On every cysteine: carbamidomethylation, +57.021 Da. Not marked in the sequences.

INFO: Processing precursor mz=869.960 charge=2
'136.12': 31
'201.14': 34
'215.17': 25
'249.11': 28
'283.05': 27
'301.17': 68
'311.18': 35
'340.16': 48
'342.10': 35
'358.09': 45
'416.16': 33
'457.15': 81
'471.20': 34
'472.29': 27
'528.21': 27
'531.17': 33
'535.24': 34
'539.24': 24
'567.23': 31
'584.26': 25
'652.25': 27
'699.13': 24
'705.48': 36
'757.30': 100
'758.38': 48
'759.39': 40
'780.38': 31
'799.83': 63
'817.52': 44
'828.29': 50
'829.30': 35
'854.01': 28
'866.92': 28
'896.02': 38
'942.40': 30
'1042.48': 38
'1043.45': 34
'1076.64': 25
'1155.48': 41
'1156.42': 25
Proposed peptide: ELDLLLTIAPEDDPGK (confidence 99%)
Mods: none; Molecular formula: C77H127N17O28; Explained intensity: 44%; Cleavages seen: 9 of 15; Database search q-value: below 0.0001; Source protein: FAD dependent oxidoreductase (Tery_2018, Q113Q8); Residues: 89-104; Organism: Trichodesmium erythraeum; Measured neutral mass: 1737.905 Da
Ion assignments:
'136.12': 31 = ?
'201.14': 34 = ?
'215.17': 25 = a2
'249.11': 28 = ?
'283.05': 27 = y3-H2O
'301.17': 68 = y3
'311.18': 35 = ?
'340.16': 48 = b3-H2O
'342.10': 35 = ?
'358.09': 45 = b3
'416.16': 33 = y4
'457.15': 81 = ?
'471.20': 34 = b4
'472.29': 27 = ?
'528.21': 27 = ?
'531.17': 33 = y5
'535.24': 34 = ?
'539.24': 24 = ?
'567.23': 31 = ?
'584.26': 25 = b5
'652.25': 27 = ?
'699.13': 24 = ?
'705.48': 36 = ?
'757.30': 100 = y7
'758.38': 48 = y7+i
'759.39': 40 = ?
'780.38': 31 = b7-H2O
'799.83': 63 = ?
'817.52': 44 = ?
'828.29': 50 = y8
'829.30': 35 = ?
'854.01': 28 = ?
'866.92': 28 = ?
'896.02': 38 = ?
'942.40': 30 = ?
'1042.48': 38 = y10
'1043.45': 34 = ?
'1076.64': 25 = ?
'1155.48': 41 = y11
'1156.42': 25 = y11+i

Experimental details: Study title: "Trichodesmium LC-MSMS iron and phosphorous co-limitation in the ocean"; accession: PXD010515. The biological material was derived from Trichodesmium erythraeum IMS101. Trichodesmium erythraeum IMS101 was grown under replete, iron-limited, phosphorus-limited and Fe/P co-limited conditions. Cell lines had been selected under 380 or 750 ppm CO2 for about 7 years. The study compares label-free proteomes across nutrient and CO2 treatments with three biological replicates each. Sample details: strain: IMS101. Enzyme: trypsin. These spectra were measured on Orbitrap Fusion. Expect fragment mass errors of up to 0.5 m/z.